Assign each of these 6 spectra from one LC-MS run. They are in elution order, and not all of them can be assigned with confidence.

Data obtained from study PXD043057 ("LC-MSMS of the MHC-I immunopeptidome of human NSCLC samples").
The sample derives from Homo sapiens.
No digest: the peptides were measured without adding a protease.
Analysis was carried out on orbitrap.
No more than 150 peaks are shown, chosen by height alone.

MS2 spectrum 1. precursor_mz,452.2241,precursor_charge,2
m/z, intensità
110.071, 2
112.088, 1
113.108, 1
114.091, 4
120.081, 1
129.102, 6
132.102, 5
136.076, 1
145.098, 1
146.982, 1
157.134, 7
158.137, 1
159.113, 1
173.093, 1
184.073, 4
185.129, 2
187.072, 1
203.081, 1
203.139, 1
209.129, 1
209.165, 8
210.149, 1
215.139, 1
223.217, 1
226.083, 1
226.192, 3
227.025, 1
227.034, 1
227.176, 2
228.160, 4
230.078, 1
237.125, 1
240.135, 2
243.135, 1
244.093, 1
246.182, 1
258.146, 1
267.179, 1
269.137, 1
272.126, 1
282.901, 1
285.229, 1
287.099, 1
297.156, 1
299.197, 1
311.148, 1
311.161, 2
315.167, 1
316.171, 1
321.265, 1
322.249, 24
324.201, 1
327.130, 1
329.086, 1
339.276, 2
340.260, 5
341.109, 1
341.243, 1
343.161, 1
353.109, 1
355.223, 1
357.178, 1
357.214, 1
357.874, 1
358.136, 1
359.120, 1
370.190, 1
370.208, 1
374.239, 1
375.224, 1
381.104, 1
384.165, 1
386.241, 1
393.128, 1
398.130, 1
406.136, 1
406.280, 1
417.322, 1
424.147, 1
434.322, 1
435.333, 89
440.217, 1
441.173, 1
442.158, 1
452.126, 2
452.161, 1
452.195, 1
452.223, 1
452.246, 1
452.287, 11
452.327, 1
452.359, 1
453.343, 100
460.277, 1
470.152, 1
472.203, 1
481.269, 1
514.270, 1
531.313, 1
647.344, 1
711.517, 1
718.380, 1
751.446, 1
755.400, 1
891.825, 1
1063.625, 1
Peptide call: LENDGATAL
Probability correct: 0.55
Next best: IEQNSEAL - 0.15
Different peptides fit this precursor.
Precursor neutral mass: 902.434 Da
Ion assignments (best match):
- y1+, 132.10
- y2+, 203.14
- y4+, 375.22
- b2+, 243.14
- b3+, 357.18
- b4+, 472.20
- y1-H2O+, 114.09
- y2-H2O+, 185.13
- y4-H2O+, 357.21
- a2+, 215.14
- precursor++, 452.22

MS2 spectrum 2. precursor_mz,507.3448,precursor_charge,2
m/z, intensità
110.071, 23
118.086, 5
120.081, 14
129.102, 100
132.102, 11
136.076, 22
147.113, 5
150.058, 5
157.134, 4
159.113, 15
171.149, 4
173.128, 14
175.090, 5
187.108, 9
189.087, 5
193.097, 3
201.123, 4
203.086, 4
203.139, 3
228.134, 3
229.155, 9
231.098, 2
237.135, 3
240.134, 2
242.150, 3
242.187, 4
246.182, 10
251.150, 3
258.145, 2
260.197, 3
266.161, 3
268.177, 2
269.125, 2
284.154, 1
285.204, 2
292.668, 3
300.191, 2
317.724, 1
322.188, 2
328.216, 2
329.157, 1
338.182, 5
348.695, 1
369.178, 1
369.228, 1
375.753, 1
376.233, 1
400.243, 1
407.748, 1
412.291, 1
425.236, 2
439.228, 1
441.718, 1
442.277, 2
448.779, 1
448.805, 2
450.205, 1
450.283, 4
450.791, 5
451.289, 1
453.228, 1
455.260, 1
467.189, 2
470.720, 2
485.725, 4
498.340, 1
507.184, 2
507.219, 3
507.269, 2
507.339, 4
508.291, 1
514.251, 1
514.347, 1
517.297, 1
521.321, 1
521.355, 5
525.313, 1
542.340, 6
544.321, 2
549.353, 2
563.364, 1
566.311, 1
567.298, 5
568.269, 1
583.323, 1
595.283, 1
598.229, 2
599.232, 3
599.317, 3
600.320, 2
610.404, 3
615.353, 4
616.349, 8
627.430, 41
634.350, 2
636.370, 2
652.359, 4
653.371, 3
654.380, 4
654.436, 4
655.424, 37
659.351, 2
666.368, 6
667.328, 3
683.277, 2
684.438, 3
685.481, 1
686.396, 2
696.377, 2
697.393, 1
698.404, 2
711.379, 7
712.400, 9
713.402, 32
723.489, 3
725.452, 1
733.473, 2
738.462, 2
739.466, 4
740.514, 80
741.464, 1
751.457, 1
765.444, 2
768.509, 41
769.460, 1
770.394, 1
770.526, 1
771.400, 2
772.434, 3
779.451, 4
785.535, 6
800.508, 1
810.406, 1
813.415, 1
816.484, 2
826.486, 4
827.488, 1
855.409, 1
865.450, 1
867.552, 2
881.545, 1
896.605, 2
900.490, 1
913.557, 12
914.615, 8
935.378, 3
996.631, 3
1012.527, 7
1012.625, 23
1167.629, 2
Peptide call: KRLSGLLKV
Probability correct: 0.80
Next best: none
Precursor neutral mass: 1012.675 Da
Ion assignments:
- y1+, 118.09
- y2+, 246.18
- b2+, 285.20
- b5+, 542.34
- b6+, 655.42
- b6++, 328.22
- b7+, 768.51
- b8+, 896.61
- b8++, 448.81
- y2-NH3+, 229.16
- y6-NH3++, 300.19
- b2-NH3+, 268.18
- b5-NH3+, 525.31
- b7-H2O++, 375.75
- a5+, 514.35
- a6+, 627.43
- a7+, 740.51
- precursor-H2O++, 498.34
Probable second peptide in the scan: MAIHKALVM, charge 2, m/z 507.29; its peaks: y1+ 150.06, b2+ 203.09, b4+ 453.23, b6+ 652.36, y6+ 698.40, b7+ 765.44

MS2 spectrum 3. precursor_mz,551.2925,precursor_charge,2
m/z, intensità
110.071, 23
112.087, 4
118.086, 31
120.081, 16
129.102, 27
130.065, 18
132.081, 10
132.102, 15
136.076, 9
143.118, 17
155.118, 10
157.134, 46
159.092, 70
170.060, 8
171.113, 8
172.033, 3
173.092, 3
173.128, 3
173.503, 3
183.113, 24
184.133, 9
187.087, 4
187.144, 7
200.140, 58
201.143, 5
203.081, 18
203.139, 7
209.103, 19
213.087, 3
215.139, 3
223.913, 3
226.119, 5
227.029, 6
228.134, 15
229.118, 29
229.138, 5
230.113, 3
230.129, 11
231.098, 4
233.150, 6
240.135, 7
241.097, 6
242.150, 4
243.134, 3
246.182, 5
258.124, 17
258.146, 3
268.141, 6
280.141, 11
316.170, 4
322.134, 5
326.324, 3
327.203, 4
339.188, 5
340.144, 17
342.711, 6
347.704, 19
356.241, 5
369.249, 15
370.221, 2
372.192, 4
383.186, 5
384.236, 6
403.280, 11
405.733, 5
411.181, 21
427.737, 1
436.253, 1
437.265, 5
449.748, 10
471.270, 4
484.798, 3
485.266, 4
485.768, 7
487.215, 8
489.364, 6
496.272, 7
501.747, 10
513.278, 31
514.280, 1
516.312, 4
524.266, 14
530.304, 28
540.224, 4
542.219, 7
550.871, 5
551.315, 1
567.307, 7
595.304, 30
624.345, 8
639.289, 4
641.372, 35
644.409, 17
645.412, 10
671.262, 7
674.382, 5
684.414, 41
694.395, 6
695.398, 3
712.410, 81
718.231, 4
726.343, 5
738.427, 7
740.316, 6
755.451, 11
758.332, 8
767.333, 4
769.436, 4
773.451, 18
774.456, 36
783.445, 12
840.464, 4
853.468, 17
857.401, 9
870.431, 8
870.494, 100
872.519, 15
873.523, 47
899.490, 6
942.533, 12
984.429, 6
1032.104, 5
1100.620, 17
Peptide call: KENDPSSVLL
Probability correct: 0.70
Next best: none
Precursor neutral mass: 1100.570 Da
Ion assignments:
- y1+, 132.10
- b2+, 258.15
- b3+, 372.19
- b4+, 487.22
- b7+, 758.33
- b8+, 857.40
- b2-H2O+, 240.14
- b7-H2O+, 740.32

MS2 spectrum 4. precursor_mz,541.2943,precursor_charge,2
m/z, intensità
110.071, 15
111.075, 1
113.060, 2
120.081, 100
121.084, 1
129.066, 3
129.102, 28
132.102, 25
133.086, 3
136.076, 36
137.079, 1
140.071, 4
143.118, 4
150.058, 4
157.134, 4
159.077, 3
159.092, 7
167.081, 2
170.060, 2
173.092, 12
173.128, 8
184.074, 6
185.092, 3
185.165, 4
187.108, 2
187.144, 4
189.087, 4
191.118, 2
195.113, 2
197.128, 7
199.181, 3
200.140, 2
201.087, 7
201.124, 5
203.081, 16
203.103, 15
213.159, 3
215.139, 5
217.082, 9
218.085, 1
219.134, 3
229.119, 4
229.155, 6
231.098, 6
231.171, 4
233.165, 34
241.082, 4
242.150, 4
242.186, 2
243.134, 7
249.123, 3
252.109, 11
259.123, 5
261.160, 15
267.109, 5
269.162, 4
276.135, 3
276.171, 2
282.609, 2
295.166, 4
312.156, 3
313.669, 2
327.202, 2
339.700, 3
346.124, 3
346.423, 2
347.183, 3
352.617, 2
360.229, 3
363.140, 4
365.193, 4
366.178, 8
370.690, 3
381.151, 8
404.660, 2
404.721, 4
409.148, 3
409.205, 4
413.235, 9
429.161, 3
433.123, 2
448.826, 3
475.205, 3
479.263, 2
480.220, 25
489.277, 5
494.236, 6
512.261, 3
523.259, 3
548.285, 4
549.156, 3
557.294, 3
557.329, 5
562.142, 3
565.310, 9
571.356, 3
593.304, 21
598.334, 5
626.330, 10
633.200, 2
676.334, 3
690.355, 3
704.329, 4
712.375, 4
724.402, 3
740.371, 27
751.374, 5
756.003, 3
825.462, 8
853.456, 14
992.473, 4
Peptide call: unknown
Precursor neutral mass: 1080.574 Da

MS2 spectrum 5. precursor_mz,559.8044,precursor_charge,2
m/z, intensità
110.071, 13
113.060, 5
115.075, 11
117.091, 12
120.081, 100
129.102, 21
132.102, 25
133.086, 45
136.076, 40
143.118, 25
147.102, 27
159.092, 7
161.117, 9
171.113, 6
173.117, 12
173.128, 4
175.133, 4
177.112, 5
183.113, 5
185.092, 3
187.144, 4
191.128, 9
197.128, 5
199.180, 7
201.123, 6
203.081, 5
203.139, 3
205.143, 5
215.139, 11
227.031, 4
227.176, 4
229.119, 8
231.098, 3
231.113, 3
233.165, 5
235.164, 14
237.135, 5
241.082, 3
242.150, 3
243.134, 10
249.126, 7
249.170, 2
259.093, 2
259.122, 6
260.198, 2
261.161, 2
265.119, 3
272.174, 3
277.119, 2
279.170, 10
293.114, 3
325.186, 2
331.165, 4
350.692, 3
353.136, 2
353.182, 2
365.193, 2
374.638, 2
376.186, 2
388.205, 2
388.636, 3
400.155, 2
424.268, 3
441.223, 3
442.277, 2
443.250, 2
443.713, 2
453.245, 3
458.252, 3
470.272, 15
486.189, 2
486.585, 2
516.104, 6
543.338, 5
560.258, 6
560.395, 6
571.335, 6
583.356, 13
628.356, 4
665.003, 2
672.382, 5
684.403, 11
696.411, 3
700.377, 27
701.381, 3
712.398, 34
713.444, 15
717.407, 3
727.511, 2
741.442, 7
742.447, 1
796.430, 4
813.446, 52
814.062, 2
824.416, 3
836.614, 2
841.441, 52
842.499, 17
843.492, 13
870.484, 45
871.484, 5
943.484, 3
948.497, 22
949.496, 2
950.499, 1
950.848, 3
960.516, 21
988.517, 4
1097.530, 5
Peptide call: GLPRFGIEMV
Probability correct: 0.85
Next best: none
Mods: none; Precursor mass error: -1.0 ppm; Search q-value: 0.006; Precursor neutral mass: 1117.594 Da; Order taken from the database: G1-L2, P3-R4, M9-V10
Ion assignments:
- y2+, 249.13
- y8+, 948.50
- b2+, 171.11
- b4+, 424.27
- b5+, 571.34
- b6+, 628.36
- b7+, 741.44
- b8+, 870.48
- a2+, 143.12
- a5+, 543.34
- a7+, 713.44
- internal-PRFG, 458.25
- internal-PRFGIE, 700.38
- Imm-F, 120.08
- internal-PRFGIE isotope, 701.38
- b7+ isotope, 742.45
- b8+ isotope, 871.48
- y8+ isotope, 949.50
- y8+ 2nd isotope, 950.50

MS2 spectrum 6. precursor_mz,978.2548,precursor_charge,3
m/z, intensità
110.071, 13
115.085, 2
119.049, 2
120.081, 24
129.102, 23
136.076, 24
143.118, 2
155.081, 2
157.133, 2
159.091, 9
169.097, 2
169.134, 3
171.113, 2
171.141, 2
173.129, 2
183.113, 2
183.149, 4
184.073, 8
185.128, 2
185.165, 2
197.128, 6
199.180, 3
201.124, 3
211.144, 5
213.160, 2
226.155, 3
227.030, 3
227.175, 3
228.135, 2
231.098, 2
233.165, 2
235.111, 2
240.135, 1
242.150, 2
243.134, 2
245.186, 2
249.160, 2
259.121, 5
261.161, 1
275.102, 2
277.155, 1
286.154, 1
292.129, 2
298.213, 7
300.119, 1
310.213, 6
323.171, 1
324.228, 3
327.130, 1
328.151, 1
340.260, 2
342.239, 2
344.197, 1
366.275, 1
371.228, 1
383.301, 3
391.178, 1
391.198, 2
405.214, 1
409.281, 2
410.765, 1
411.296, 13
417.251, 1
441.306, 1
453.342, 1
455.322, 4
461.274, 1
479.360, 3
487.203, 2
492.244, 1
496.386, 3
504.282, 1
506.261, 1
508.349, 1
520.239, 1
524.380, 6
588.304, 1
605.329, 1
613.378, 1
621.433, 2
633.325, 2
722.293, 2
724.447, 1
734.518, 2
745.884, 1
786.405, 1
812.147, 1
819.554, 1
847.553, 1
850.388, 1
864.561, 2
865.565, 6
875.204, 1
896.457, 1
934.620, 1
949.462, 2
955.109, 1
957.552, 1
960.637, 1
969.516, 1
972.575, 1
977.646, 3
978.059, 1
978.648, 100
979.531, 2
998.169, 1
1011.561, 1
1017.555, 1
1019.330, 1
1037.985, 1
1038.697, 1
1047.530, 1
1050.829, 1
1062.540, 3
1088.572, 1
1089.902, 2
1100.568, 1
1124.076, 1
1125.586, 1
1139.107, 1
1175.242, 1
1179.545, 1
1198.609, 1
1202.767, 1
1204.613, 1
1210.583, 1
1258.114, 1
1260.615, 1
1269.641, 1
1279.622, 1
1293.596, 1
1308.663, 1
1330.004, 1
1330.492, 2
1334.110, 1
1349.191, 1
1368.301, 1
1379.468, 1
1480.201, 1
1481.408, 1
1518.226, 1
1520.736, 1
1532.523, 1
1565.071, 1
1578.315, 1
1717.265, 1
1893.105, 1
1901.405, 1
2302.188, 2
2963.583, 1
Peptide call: no peptide assigned
Precursor neutral mass: 2931.743 Da